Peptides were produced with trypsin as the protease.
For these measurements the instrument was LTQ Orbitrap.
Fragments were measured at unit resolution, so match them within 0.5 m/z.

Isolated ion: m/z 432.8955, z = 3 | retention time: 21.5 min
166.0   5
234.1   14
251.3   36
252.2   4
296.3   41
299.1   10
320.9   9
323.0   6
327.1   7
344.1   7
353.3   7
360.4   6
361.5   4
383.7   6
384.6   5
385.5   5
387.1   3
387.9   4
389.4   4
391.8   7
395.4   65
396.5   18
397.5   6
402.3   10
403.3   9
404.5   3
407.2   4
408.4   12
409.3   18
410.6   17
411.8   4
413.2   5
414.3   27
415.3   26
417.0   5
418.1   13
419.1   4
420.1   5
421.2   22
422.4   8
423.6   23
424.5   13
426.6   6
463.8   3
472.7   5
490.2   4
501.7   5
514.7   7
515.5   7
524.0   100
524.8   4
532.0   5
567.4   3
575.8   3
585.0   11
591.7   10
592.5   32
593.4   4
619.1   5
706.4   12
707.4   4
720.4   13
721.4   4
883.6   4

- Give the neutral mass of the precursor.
  It comes to 1295.665 Da, via (m/z − 1.00728) × 3.

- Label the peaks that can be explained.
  {"y3+": 353.3, "y5++": 296.3, "y6+": 720.4, "y7+": 883.6, "y8++": 524.0, "y9++": 592.5, "b2+": 251.3, "b3+": 414.3, "b5+": 706.4, "y9+++ or b6-H2O++": 395.4, "b5+ M+1": 707.4, "y6+ M+1": 721.4}

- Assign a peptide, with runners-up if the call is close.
  IHYYETHLSK[+6.0201]
Confidence: 99%
Next best: nothing close

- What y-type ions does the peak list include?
  y3, y5, y6, y7, y8 and y9.